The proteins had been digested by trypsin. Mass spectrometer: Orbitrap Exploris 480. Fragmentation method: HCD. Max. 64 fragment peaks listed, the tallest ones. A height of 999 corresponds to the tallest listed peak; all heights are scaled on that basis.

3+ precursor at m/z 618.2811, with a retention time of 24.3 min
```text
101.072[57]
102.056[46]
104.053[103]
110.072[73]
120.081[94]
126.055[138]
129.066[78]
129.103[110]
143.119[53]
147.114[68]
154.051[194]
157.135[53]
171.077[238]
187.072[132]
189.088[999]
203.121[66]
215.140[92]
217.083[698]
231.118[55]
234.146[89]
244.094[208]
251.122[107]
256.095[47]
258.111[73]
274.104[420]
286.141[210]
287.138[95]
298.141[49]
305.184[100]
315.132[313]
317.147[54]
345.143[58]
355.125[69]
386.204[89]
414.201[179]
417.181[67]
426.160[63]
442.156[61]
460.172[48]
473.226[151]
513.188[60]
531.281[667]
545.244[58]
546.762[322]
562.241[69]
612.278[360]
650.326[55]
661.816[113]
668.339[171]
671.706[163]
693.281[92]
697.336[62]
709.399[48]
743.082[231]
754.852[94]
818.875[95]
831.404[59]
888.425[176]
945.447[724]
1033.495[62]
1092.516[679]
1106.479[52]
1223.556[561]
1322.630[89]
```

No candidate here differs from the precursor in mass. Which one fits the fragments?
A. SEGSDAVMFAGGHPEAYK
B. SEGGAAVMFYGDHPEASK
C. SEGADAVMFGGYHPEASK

SEGADAVMFGGYHPEASK, option C.

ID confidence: almost certain, 99%
Peaks accounted for: 147.11 is y1+ | 234.15 is y2+ | 305.18 is y3+ | 531.28 is y5+ | 668.34 is y6+ | 831.40 is y7+ | 888.43 is y8+ | 945.45 is y9+ | 473.23 is y9++ | 1092.52 is y10+ | 546.76 is y10++ | 1223.56 is y11+ | 612.28 is y11++ | 1322.63 is y12+ | 661.82 is y12++ | 697.34 is y13++ | 754.85 is y14++ | 818.88 is y16++ | 217.08 is b2+ | 274.10 is b3+ | 345.14 is b4+ | 460.17 is b5+ | 129.10 is y1-H2O+ | 650.33 is y6-H2O+ | 256.10 is b3-H2O+ | 442.16 is b5-H2O+ | 189.09 is a2+ | 317.15 is a4+ | 101.07 is GA-CO internal | 129.07 is GA internal | 187.07 is EG internal | 203.12 is VM-CO internal | 231.12 is VM internal | 244.09 is GAD internal | 258.11 is EGA internal | 286.14 is DAV internal | 298.14 is PEA internal | 315.13 is GADA internal | 417.18 is DAVM internal | 102.06 is Imm-E | 104.05 is Imm-M | 110.07 is Imm-H | 120.08 is Imm-F